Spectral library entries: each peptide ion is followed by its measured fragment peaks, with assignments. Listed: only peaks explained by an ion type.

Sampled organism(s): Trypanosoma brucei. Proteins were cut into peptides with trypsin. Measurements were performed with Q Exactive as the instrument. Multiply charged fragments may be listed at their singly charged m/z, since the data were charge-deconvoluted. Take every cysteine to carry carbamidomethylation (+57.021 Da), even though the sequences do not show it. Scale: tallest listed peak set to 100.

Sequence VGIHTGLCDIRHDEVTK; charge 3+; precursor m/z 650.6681
102.056	5	E immonium
110.072	52	H immonium
129.103	37	a2
130.086	17	y1-NH3
147.113	29	y1
157.097	4	b2
201.124	4	internal VT
230.150	7	y2-H2O
239.114	9	internal HT
248.161	25	y2
251.150	5	internal IH
347.230	4	y3
379.245	11	a4
407.241	14	b4
476.271	8	y4
490.273	4	b5-H2O
508.290	6	b5
522.276	5	internal DIRH
710.342	7	y6-H2O
763.368	11	y13-H2O²⁺
793.374	4	b14-H2O²⁺
831.902	3	y14-H2O²⁺
840.910	9	y14²⁺
935.437	5	b9-H2O
953.453	22	b9
997.545	100	y8
1272.594	5	y10
1442.704	30	y12
1474.725	15	b13
1543.754	61	y13
1603.766	27	b14
1662.804	38	y14-H2O
1674.831	5	a15
1680.812	40	y14
1702.832	18	b15
1785.862	6	b16-H2O
1832.903	5	y16-H2O
1850.913	19	y16
1949.985	86	parent
ID confidence: very high, 99%

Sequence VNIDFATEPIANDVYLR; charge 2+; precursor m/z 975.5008
120.081	4	F immonium
136.076	21	Y immonium
175.119	14	y1
186.124	8	a2
211.144	3	internal PI
214.119	28	b2
219.113	4	internal FA
334.140	3	internal DFA
550.333	12	y4
743.371	11	b7-H2O
850.440	4	y7
1060.578	100	y9
1189.622	11	y10
1290.671	14	y11
1361.710	7	y12
ID confidence: very high, 99%